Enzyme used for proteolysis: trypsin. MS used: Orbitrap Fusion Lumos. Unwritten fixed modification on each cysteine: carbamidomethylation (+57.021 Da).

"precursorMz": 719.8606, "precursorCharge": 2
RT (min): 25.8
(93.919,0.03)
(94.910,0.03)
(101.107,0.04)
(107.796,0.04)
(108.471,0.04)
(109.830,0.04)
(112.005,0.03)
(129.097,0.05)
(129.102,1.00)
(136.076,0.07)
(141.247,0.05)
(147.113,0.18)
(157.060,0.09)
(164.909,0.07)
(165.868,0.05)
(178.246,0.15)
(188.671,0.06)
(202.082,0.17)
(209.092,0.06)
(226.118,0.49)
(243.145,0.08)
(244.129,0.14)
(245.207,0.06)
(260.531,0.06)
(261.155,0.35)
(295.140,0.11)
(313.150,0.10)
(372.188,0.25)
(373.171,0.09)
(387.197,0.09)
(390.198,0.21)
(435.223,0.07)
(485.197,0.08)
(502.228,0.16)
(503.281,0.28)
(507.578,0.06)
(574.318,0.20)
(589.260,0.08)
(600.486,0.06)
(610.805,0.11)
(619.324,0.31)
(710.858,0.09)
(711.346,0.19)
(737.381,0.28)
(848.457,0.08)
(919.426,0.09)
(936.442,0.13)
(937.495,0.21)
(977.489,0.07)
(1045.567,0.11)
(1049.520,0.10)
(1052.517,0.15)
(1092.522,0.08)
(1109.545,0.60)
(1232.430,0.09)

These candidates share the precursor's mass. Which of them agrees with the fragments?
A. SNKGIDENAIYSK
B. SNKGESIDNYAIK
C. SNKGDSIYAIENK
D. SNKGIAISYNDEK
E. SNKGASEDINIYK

Option: C; peptide: SNKGDSIYAIENK.

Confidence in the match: confident
Peaks accounted for:
* 101.107 = Imm-K
* 129.102 = y1-H2O
* 136.076 = Imm-Y
* 147.113 = y1
* 202.082 = b2
* 243.145 = y2-H2O
* 244.129 = y2-NH3
* 261.155 = y2
* 313.150 = b3-NH3
* 372.188 = y3-H2O
* 373.171 = y3-NH3
* 387.197 = b4
* 390.198 = y3
* 435.223 = internal SIYA
* 485.197 = b5-NH3
* 502.228 = b5
* 503.281 = y4
* 574.318 = y5
* 589.260 = b6
* 610.805 = y11-NH3²⁺
* 619.324 = y11²⁺
* 710.858 = precursor-H2O²⁺
* 711.346 = precursor-NH3²⁺
* 737.381 = y6
* 936.442 = b9
* 937.495 = y8
* 1049.520 = b10
* 1052.517 = y9
* 1092.522 = y10-NH3
* 1109.545 = y10